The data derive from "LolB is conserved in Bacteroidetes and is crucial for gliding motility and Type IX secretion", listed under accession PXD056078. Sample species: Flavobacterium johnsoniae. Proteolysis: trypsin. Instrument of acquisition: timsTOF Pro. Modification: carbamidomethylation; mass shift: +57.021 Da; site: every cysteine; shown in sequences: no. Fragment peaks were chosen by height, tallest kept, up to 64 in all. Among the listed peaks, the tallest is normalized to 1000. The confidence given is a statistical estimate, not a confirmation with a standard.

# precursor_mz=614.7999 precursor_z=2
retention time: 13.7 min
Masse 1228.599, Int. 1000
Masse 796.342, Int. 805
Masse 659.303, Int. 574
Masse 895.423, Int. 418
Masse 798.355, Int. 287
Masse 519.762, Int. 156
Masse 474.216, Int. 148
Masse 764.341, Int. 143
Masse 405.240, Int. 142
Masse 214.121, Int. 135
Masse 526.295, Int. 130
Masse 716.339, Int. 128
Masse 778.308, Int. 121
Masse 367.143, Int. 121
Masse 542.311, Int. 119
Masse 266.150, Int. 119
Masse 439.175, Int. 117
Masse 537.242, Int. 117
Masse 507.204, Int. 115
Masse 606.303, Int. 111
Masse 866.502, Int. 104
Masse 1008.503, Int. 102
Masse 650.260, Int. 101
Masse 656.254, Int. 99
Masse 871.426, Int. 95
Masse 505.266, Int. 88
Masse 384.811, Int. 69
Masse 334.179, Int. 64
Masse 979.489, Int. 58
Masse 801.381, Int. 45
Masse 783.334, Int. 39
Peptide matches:
1. GYIVHNDAPDK (confidence 90%)
Formula: C54H81N15O18; Calculated mass: 1227.5884 Da; Error: -2.6 ppm; Intensity explained: 37%; Neutral mass: 1227.585 Da; Residues whose order the peaks leave open: G1-Y2, V4-H5, N6-K11
Assignments: 1228.60 [precursor], 659.30 [y6], 895.42 [y8], 1008.50 [y9], 334.18 [b3]